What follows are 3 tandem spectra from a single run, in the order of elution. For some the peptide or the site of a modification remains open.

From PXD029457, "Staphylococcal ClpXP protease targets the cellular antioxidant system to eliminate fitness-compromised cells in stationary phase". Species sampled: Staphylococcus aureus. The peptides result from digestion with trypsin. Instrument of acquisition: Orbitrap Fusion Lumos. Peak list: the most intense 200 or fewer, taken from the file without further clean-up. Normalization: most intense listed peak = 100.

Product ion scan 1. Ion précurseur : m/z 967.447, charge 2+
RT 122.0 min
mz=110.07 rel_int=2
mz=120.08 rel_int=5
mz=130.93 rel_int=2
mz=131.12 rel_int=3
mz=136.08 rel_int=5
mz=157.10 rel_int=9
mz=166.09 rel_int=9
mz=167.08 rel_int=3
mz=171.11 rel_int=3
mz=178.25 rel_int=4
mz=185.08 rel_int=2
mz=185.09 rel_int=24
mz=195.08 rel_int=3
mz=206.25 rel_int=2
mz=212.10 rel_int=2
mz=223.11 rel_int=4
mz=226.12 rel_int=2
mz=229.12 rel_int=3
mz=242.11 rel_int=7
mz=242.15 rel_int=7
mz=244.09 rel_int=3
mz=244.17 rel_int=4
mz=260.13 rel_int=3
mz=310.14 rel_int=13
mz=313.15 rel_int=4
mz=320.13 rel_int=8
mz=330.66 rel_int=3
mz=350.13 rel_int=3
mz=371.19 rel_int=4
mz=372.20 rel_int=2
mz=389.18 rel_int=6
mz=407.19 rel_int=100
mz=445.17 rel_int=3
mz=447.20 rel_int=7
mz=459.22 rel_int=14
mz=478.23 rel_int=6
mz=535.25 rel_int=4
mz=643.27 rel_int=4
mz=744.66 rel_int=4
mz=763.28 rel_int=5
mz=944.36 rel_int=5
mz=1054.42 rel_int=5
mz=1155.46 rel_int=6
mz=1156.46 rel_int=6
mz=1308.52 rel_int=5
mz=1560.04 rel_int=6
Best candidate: TQYSFSDDQTLLGAPSGF, highly likely
Cleavages seen: 7 of 17 | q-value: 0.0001 | From protein: Formate--tetrahydrofolate ligase (fhs, Q99TD2) | Residues: 488-505 | Taxon: Staphylococcus aureus
Peak assignments:
| m/z | ion |
|---|---|
| 120.08 | F immonium |
| 136.08 | Y immonium |
| 157.10 | PS-CO internal |
| 166.09 | y1 |
| 167.08 | PS-H2O internal |
| 171.11 | LG internal |
| 185.09 | PS internal |
| 212.10 | b2-H2O |
| 223.11 | y2 |
| 226.12 | GAP internal |
| 242.11 | PSG internal |
| 242.15 | LGA internal |
| 244.09 | DQ internal |
| 310.14 | y3 |
| 313.15 | GAPS internal |
| 389.18 | y4-H2O |
| 407.19 | y4 |
| 478.23 | y5 |
| 535.25 | y6 |
| 944.36 | b8 |
| 1155.46 | b10-H2O |

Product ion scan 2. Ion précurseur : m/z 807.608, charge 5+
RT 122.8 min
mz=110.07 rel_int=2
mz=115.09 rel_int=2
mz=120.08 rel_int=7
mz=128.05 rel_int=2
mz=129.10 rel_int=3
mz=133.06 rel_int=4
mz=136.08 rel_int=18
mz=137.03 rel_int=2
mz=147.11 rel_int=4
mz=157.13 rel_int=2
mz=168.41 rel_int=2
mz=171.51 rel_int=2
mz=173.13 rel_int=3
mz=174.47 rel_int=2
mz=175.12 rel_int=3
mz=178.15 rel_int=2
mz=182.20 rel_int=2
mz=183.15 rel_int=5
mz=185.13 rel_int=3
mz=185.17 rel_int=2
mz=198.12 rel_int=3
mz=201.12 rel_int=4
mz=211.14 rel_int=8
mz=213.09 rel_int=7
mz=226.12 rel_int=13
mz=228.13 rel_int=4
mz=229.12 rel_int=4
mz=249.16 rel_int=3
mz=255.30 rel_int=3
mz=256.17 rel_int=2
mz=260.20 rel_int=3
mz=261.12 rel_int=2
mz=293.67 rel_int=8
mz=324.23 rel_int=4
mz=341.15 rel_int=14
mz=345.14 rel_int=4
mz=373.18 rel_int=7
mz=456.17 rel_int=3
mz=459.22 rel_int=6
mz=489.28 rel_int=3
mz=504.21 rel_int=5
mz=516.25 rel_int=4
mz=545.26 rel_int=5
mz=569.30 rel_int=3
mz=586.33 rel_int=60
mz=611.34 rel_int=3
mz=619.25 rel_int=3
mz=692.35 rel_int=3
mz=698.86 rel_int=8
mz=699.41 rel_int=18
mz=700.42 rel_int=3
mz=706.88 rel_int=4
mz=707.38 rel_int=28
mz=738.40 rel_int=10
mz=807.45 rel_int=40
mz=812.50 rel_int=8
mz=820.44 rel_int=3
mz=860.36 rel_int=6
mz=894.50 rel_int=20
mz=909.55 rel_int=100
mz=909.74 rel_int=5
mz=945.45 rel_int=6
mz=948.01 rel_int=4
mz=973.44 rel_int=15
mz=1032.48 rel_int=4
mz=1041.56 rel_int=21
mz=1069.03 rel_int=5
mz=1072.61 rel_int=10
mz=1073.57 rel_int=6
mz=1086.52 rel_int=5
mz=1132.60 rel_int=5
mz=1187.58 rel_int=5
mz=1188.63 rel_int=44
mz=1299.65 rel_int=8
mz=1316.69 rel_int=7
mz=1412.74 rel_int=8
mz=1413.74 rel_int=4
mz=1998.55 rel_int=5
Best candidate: LSTNEQFQTLITSGHSEFNLSGLDPDQYPLLPQVSR with an M+2 precursor, highly likely
Cleavages seen: 10 of 35 | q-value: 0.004
Peak assignments:
| m/z | ion |
|---|---|
| 110.07 | H immonium |
| 120.08 | F immonium |
| 136.08 | Y immonium |
| 173.13 | a2 |
| 175.12 | y1 |
| 183.15 | PL-CO internal |
| 198.12 | PQ-CO internal |
| 201.12 | b2 |
| 211.14 | PL internal |
| 213.09 | DP internal |
| 226.12 | PQ internal |
| 228.13 | NL internal |
| 229.12 | LD internal |
| 261.12 | YP internal |
| 293.67 | y5^2+ |
| 324.23 | PLL internal |
| 341.15 | PDQ internal |
| 345.14 | TNE internal |
| 456.17 | DPDQ internal |
| 489.28 | y4 |
| 504.21 | PDQY internal |
| 545.26 | b5 |
| 569.30 | y5-NH3 |
| 586.33 | y5 |
| 699.41 | y6 |
| 700.42 | y6 isotope |
| 706.88 | y12^2+ |
| 707.38 | y12^2+ isotope |
| 812.50 | y7 |
| 909.55 | y8 |
| 1072.61 | y9 |
| 1187.58 | b22-H2O^2+ |
| 1412.74 | y12 |
| 1413.74 | y12 isotope |

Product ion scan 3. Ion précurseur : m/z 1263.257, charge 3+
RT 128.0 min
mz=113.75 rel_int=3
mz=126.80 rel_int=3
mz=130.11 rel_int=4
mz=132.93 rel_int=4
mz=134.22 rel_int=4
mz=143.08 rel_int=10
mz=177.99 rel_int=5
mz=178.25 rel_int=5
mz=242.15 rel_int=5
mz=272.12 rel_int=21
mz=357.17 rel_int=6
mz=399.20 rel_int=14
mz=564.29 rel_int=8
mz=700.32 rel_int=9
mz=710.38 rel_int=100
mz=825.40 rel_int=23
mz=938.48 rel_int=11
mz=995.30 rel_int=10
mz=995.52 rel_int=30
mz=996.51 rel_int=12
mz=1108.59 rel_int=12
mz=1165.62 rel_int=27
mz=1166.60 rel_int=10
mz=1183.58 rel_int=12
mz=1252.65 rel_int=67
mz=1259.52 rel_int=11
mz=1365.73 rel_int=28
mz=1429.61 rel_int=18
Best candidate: AAELEGEFAEM[Oxidation]N[Deamidated]GWNAEADAANLLSGLGIDPTLHDK with an M+1 precursor, more likely than not; alternatively AAELEGEFAEM[Oxidation]NGWN[Deamidated]AEADAANLLSGLGIDPTLHDK with an M+1 precursor, less likely; alternatively AAELEGEFAEM[Oxidation]NGWNAEADAAN[Deamidated]LLSGLGIDPTLHDK with an M+1 precursor, less likely
Peak assignments for the first candidate:
| m/z | ion |
|---|---|
| 143.08 | b2 |
| 272.12 | b3 |
| 399.20 | y3 |
| 700.32 | b7 |
| 710.38 | y6 |
| 825.40 | y7 |
| 938.48 | y8 |
| 995.52 | y9 |
| 1108.59 | y10 |
| 1165.62 | y11 |
| 1252.65 | y12 |
| 1365.73 | y13 |